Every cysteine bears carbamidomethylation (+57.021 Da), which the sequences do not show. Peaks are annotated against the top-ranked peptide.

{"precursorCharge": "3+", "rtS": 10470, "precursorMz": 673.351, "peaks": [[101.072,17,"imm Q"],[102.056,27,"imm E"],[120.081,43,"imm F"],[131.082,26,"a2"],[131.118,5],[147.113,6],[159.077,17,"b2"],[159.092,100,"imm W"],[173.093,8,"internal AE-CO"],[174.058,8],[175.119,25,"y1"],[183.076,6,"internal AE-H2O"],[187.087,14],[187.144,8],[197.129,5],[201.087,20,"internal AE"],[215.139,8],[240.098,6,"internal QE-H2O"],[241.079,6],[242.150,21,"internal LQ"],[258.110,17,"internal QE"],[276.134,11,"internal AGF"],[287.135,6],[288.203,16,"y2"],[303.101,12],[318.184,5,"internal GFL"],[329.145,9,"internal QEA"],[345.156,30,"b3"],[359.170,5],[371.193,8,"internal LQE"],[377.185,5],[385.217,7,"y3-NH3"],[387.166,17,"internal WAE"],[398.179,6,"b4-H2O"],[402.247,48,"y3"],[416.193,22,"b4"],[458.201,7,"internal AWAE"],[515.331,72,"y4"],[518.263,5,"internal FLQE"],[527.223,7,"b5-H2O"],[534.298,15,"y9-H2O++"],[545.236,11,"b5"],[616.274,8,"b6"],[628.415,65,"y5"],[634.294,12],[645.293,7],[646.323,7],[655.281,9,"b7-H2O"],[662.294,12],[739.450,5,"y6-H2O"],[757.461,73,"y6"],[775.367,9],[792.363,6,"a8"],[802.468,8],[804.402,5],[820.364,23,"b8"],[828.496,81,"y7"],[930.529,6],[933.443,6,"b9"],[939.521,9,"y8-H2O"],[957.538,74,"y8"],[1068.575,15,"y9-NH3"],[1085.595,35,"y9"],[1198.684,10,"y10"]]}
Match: SAWAEAGFLQEAELLNLR (99%)
Theoretical neutral mass: 2017.0269 Da
Bonds covered: 15 of 17
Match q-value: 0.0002
Protein: Transketolase (TKT, F1P1A5)
Protein's organism: Gallus gallus
Termini: one end was not made by the enzyme
Order not shown by the fragments: S1-A2, G7-F8

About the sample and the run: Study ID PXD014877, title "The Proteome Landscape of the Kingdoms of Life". The digest was prepared with trypsin. Fragment spectra were generated by HCD and measured on Q Exactive.